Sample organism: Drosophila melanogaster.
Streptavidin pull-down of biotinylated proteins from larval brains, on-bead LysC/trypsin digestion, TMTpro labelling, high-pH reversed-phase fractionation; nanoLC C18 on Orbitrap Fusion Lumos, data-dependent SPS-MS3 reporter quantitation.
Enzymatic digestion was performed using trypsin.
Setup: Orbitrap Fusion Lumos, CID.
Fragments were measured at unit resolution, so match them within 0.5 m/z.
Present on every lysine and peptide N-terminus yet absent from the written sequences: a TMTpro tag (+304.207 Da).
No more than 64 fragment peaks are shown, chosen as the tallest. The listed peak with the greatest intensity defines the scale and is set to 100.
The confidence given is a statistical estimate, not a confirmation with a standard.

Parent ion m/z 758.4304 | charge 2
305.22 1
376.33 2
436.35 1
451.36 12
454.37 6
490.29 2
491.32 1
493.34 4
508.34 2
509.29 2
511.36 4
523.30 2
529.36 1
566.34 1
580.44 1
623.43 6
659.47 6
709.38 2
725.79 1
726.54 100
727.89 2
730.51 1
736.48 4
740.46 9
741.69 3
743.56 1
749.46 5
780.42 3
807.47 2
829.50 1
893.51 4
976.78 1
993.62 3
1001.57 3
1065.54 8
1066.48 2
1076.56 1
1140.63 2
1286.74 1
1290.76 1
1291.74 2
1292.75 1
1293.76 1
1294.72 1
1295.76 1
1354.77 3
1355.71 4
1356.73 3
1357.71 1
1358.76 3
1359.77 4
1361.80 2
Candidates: {"AM(ox)WALGDK": "secure"}
Chemical formula: C56[13C]14H112N12[15N]4O18S; Monoisotopic mass: 1514.8412 Da; Mass error: +3.3 ppm; Matched intensity: 23%; Bonds covered: 7 of 7; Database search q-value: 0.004; Neutral mass: 1514.846 Da; Order not fixed by the main ion series: none
Fragment ions: {"451.36": "y1+", "566.34": "y2+", "623.43": "y3+", "736.48": "y4+", "807.47": "y5+", "993.62": "y6+", "1140.63": "y7+", "376.33": "b1+", "709.38": "b3+", "780.42": "b4+", "893.51": "b5+", "1065.54": "b7+", "749.46": "p-H2O++", "1066.48": "b7+ iso1"}